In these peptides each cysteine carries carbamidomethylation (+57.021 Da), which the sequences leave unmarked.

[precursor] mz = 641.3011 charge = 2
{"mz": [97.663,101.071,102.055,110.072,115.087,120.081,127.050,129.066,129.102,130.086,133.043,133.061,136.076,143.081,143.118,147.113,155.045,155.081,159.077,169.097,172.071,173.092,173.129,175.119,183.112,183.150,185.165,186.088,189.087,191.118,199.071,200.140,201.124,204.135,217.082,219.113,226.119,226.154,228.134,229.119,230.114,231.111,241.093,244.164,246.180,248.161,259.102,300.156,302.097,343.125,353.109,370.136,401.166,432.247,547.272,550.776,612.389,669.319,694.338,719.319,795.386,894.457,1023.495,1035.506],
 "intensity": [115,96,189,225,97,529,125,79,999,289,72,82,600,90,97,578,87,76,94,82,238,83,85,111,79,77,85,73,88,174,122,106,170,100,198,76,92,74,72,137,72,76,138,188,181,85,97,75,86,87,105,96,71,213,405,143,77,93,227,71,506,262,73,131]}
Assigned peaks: y1 at 147.113 | y2 at 246.180 | y4 at 432.247 | y5 at 547.272 | y6 at 694.338 | y7 at 795.386 | y8 at 894.457 | y9 at 1023.495 | b2 at 172.071 | b3 at 259.102 | y1-H2O at 129.102 | y1-NH3 at 130.086 | b2-NH3 at 155.045 | b3-H2O at 241.093 | b4-H2O at 370.136 | a3 at 231.111 | internal N[Deamidated]GE at 302.097 | internal N[Deamidated]GEV at 401.166 | immonium E at 102.055 | immonium F at 120.081
Peptide call: GNSEVTFN[Deamidated]GEVK (confidence 99%)
Monoisotopic mass: 1280.5885 Da
Precursor error: -0.6 ppm
Share of listed intensity explained: 51%
Backbone bonds with an ion: 9 of 11
Order not shown by the fragments: G1-N2, G9-E10

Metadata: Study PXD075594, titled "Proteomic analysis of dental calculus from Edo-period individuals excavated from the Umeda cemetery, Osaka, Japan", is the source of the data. Peptides were generated by digestion with trypsin. Which instrument and fragmentation? Q Exactive Plus and HCD.